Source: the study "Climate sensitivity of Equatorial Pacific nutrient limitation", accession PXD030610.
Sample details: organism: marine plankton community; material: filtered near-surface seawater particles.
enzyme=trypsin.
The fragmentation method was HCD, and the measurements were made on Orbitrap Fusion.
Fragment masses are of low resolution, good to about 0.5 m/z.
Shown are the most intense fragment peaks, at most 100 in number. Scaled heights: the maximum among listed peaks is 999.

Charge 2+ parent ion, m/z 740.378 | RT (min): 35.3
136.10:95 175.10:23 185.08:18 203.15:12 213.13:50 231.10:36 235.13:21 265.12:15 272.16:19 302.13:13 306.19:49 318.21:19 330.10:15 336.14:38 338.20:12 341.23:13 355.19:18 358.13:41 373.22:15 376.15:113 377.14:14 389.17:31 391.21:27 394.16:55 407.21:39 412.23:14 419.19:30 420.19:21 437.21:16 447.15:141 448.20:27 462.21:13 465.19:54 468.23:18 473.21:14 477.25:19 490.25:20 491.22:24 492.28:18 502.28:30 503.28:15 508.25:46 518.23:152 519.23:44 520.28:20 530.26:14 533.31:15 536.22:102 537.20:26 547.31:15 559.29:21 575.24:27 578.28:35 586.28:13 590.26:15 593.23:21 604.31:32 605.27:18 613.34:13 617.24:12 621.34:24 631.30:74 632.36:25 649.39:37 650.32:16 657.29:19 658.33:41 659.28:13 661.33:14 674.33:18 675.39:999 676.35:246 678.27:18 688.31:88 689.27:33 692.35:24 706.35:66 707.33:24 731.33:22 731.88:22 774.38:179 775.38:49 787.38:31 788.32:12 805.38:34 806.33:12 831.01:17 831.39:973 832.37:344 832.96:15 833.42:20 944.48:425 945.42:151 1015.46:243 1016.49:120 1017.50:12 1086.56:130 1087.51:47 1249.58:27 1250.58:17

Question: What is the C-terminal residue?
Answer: That is arginine (R).

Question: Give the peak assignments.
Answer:
175.10: y1
420.19: y4
578.28: y6
675.39: y7
774.38: y8
831.39: y9
944.48: y10
1015.46: y11
1086.56: y12
1249.58: y13
231.10: b2
394.16: b3
465.19: b4
536.22: b5
649.39: b6
706.35: b7
805.38: b8
658.33: y7-NH3
213.13: b2-H2O
376.15: b3-H2O
447.15: b4-H2O
518.23: b5-H2O
631.30: b6-H2O
688.31: b7-H2O
787.38: b8-H2O
621.34: a6
731.33: parent-H2O(2+)
136.10: Y immonium
377.14: b3-H2O 13C
537.20: b5 13C
632.36: b6-H2O 13C
650.32: b6 13C
659.28: y7-NH3 13C
676.35: y7 13C
689.27: b7-H2O 13C
707.33: b7 13C
775.38: y8 13C
788.32: b8-H2O 13C
806.33: b8 13C
832.37: y9 13C
945.42: y10 13C
1016.49: y11 13C
1087.51: y12 13C
1250.58: y13 13C

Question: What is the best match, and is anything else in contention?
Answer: ETYAALGVPTGSASR
P(correct): 0.99

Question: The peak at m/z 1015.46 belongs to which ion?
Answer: m/z 1015.46: y11, the last 11 residues (ALGVPTGSASR), charge 1+.

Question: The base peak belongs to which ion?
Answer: The peak at m/z 675.39 is the ion y7, which here means the last 7 residues (PTGSASR), charge 1+.

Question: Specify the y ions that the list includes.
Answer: y1, y4, y6, y7, y8, y9, y10, y11, y12 and y13.

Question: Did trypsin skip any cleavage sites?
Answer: None present.